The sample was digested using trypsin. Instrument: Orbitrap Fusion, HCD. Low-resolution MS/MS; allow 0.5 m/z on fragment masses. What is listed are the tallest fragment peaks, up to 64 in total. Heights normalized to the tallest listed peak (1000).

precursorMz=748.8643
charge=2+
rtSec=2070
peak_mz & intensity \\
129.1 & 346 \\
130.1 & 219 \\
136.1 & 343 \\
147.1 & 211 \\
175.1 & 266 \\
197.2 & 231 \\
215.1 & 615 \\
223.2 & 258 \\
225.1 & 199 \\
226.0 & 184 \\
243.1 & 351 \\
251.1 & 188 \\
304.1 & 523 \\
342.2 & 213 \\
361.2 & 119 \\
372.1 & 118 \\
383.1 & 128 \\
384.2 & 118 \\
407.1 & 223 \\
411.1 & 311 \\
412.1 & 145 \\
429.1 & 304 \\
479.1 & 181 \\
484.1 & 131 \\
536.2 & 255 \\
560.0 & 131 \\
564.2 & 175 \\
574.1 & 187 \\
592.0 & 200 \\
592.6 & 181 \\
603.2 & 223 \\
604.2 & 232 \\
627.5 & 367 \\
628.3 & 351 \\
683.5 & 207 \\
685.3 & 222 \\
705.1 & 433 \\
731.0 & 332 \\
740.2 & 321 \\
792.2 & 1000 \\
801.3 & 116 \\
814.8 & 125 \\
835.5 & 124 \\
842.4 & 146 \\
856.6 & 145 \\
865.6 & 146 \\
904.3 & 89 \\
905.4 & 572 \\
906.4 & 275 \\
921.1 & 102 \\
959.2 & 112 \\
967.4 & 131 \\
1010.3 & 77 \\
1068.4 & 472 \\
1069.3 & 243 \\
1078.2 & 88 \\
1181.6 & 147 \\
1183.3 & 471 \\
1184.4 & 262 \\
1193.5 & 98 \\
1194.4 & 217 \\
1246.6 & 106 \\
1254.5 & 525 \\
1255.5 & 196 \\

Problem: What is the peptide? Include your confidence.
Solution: EIADYLSTGKDER, probability 99%

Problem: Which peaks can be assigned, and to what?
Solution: {"792.2": "y7", "215.1": "a2", "905.4": "y8", "1254.5": "y11", "304.1": "y2", "1068.4": "y9", "1183.3": "y10", "705.1": "y6", "627.5": "y11(2+)", "243.1": "b2", "136.1": "imm Y", "740.2": "prec-18(2+)", "411.1": "b4-18", "429.1": "b4", "906.4": "y8 iso1", "175.1": "y1", "1184.4": "y10 iso1", "1069.3": "y9 iso1", "604.2": "y5", "592.0": "b5", "225.1": "b2-18", "1255.5": "y11 iso1", "574.1": "b5-18", "564.2": "a5", "1193.5": "b11", "1078.2": "b10"}

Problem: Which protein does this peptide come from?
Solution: IST1 homolog (ist1.L, A0A1L8GKU1), residues 39 to 51 (shared; other genes: 2).